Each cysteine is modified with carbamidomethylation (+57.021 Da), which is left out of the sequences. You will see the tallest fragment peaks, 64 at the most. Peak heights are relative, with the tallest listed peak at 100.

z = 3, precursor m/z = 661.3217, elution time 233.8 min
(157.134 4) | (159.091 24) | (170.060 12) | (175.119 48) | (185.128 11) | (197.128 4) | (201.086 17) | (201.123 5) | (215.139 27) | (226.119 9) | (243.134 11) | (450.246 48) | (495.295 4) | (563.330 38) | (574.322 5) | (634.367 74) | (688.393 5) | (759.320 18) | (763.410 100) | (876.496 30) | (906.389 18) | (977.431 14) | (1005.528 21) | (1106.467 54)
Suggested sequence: VHFNTCFAEIEALFQR (prob. 99%)
Modifications: only the fixed ones | Molecular formula: C90H132N24O25S | Bonds covered: 9 of 15 | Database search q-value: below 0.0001 | Protein: Uncharacterized protein (PP_2109, Q88L26) | Observed mass: 1980.943 Da
Assigned peaks:
175.12 y1
450.25 y3
563.33 y4
634.37 y5
763.41 y6
876.50 y7
1005.53 y8
759.32 b6
906.39 b7
977.43 b8
1106.47 b9
157.13 int AL-CO
185.13 int AL
201.09 int AE
215.14 int EI-CO
243.13 int EI

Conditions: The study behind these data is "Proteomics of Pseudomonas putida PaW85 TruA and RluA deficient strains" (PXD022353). organism=Pseudomonas putida KT2440. Sample details: strain: PaW85 (KT2440 isogenic); material: whole cells; genotype: rluA deletion; medium: M9 glucose + casamino acids; time: mid-log phase. Protein cleavage by trypsin. The data come from LTQ Orbitrap XL.